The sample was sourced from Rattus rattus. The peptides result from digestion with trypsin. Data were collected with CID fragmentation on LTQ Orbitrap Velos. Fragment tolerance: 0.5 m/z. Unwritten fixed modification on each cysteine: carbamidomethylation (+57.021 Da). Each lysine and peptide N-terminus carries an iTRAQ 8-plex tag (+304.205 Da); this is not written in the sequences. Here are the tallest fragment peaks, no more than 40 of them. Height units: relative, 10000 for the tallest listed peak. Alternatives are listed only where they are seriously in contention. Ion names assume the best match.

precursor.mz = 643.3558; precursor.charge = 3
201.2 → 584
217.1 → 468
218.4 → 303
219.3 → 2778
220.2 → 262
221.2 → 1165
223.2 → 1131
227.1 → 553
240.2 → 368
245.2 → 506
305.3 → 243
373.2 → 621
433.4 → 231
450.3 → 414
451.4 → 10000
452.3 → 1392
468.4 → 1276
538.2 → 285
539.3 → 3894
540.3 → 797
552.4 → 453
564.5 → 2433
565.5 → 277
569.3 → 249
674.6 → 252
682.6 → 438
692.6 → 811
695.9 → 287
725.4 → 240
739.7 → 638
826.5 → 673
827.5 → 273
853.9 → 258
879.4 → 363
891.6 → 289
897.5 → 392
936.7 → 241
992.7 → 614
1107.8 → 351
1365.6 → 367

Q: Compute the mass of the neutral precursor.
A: Subtract 1.00728 from the m/z and multiply the result by 3: 1927.046 Da.

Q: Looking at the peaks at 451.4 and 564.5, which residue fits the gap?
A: Observed difference: 113.1. Matching residue: leucine or isoleucine (L/I). Residue mass: 113.1.

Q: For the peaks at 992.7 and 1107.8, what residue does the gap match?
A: The residue mass of aspartate (D) is 115.0, which matches the gap of 115.1.

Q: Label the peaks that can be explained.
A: y1 (451.4); y2 (564.5); y3 (692.6); y5 (936.7); b1 (468.4); b2 (539.3); b5 (879.4); b6 (992.7); b7 (1107.8); b10^2 (739.7); y1-18 (433.4); y1 isotope (452.3); b2 isotope (540.3); y2 isotope (565.5)

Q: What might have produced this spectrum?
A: YAPENLDEQIK
P(correct): 99%

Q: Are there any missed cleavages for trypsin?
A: The peptide contains none.

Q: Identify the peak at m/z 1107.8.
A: Peak m/z 1107.8 -> b7: the first 7 residues (YAPENLD), charge 1+.

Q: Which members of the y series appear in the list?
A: y1, y2, y3 and y5.